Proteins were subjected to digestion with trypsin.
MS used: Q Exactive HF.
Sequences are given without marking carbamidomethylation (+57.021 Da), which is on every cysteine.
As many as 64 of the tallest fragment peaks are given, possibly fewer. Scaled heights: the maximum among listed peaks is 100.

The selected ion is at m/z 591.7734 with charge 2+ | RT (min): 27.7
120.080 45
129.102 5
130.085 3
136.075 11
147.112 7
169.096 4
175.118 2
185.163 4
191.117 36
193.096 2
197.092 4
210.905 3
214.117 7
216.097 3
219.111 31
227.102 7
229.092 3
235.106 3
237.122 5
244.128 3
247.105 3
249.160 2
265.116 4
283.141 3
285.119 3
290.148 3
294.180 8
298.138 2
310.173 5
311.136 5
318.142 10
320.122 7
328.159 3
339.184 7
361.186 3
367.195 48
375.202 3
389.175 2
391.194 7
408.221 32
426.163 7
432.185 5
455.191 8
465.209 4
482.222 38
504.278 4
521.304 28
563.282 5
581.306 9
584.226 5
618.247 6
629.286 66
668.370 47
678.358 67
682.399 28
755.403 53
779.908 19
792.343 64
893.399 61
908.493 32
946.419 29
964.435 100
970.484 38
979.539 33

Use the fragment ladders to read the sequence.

The precursor, m/z 591.7734 with charge state 2+, has neutral mass 1181.532 Da.

y ions in order from the C-terminus, measured from water plus a proton (19.018):
y1 147.112: +128.094 = K
y2 310.173: +163.061 = Y
y3 367.195: +57.022 = G
y4 482.222: +115.027 = D
y5 629.286: +147.064 = F
y6 792.343: +163.057 = Y
y7 893.399: +101.056 = T
y8 964.435: +71.036 = A
Taking the last y ion from MH+ leaves 218.10 = possibly A + F (order not shown)

In the b series, reading runs from the N-terminus and begins at a proton (1.007):
b2 219.111: +218.104 = possibly A + F (order not shown)
b3 290.148: +71.037 = A
b4 391.194: +101.046 = T

Reading, N- to C-terminus: [218.104 Da]ATYFDGYK (unresolved stretches are given as masses).

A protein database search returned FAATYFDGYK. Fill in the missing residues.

218.104 = FA (calculated 218.106)
Calculated mass 1181.539 Da; observed 1181.532 Da.

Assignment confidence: 99%
Fragment annotation:
ion	m/z
immonium F	120.08
y1-H2O	129.10
y1-NH3	130.09
immonium Y	136.08
y1	147.11
a2	191.12
b2	219.11
internal-TY-CO	237.12
internal-AAT	244.13
internal-TY-H2O	247.11
internal-TY	265.12
internal-YF-CO	283.14
b3	290.15
y2	310.17
internal-YF	311.14
internal-FDG	320.12
y3	367.20
b4	391.19
internal-YFD	426.16
y4	482.22
y5	629.29
y6	792.34
y7	893.40
y8-H2O	946.42
y8	964.44